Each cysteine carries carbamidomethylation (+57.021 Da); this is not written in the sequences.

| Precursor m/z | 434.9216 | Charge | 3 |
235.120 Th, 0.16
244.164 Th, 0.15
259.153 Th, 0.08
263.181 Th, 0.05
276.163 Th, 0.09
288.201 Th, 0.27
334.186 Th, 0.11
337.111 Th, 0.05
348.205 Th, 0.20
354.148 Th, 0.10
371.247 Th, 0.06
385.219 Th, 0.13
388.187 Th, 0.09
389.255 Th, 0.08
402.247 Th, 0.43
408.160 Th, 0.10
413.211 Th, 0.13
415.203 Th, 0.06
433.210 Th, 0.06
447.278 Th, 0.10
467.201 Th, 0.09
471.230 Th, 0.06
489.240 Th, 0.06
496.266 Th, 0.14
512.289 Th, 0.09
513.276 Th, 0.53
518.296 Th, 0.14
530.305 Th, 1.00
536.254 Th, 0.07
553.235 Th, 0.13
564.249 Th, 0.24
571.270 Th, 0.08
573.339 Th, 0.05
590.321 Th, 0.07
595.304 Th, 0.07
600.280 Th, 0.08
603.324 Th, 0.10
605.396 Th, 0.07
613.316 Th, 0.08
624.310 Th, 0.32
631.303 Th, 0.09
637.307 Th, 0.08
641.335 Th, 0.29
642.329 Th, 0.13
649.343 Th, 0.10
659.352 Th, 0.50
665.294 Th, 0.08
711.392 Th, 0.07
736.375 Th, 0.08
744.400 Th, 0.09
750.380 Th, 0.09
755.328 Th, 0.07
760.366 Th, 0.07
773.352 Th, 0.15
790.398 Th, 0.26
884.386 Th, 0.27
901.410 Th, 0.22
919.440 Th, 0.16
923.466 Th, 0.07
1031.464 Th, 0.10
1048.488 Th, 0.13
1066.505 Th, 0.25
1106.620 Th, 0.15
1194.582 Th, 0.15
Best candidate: VPHIIEEQIPK
Est. probability: 0.75
Also possible: anything else (prob. 0.25)
Neutral mass: 1301.743 Da
Peak annotations:
- y2, 244.16
- y9, 1106.62
- b3, 334.19
- b4, 447.28
- b9++, 530.31

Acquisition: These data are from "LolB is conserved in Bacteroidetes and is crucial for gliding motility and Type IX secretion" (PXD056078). The origin of the sample is Flavobacterium johnsoniae. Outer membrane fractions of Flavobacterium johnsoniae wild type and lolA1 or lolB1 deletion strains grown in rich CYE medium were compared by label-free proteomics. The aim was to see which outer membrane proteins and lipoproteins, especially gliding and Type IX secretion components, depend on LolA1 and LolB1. The proteins had been digested by trypsin. For these measurements the instrument was timsTOF Pro.